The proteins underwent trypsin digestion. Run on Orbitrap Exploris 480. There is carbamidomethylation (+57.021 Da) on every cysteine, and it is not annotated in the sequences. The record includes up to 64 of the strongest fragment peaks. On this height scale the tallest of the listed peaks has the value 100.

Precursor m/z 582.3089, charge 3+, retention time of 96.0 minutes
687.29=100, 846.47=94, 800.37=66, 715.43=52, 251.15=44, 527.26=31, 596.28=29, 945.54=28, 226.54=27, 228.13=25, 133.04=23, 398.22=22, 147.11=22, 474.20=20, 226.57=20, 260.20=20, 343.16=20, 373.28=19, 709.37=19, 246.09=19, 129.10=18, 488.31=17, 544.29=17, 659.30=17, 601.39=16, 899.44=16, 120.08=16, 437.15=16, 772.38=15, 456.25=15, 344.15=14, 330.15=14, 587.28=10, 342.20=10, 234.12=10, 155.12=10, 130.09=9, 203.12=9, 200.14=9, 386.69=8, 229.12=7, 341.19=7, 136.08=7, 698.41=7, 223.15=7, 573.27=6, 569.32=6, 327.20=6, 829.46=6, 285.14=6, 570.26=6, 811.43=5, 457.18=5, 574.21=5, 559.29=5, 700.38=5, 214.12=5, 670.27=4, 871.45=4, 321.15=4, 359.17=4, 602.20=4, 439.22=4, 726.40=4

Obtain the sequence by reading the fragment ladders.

The precursor at m/z 582.3089, charge 3+, has a neutral mass of 1743.905 Da.

From a start of water plus a proton (19.018), the y ions read from the C-terminal end:
y1 147.11: +128.09 = K
y2 260.20: +113.09 = L/I
y3 373.28: +113.08 = L/I
y4 488.31: +115.03 = D
y5 601.39: +113.08 = L/I
y6 715.43: +114.04 = N
y7 846.47: +131.04 = M
y8 945.54: +99.07 = V
Final y -> MH+: 799.37 = an unresolved gap

The b series is read from the N-terminus and starts from a proton (1.007):
b2 251.15: +250.14 = possibly H + L/I (order not shown)
b3 398.22: +147.07 = F
b4 527.26: +129.04 = E
b5 687.29: +160.03 = C(+57.02)
b6 800.37: +113.08 = L/I
b7 899.44: +99.07 = V

These steps get as far as [gap 250.14]FECLVMNLDLLK, leaving the gaps open. Leu and Ile weigh the same, so both are written L.

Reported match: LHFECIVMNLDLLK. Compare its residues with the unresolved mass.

LH accounts for the 250.14 gap (calc. 250.143).
Whole peptide: calculated 1743.905 Da, measured 1743.905.

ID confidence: very strong, 99%
Fragment annotation: 147.11: y1 | 260.20: y2 | 373.28: y3 | 488.31: y4 | 601.39: y5 | 715.43: y6 | 846.47: y7 | 945.54: y8 | 251.15: b2 | 398.22: b3 | 527.26: b4 | 687.29: b5 | 344.15: b5++ | 800.37: b6 | 899.44: b7 | 129.10: y1-H2O | 130.09: y1-NH3 | 698.41: y6-NH3 | 829.46: y7-NH3 | 223.15: a2 | 659.30: a5 | 772.38: a6 | 871.45: a7 | 200.14: int. NL-CO | 228.13: int. NL | 229.12: int. LD | 246.09: int. MN | 285.14: int. HF | 342.20: int. LDL | 343.16: int. NLD | 359.17: int. MNL | 437.15: int. FEC | 456.25: int. NLDL | 474.20: int. MNLD | 574.21: int. HFEC | 120.08: immonium F | 133.04: immonium C(cam)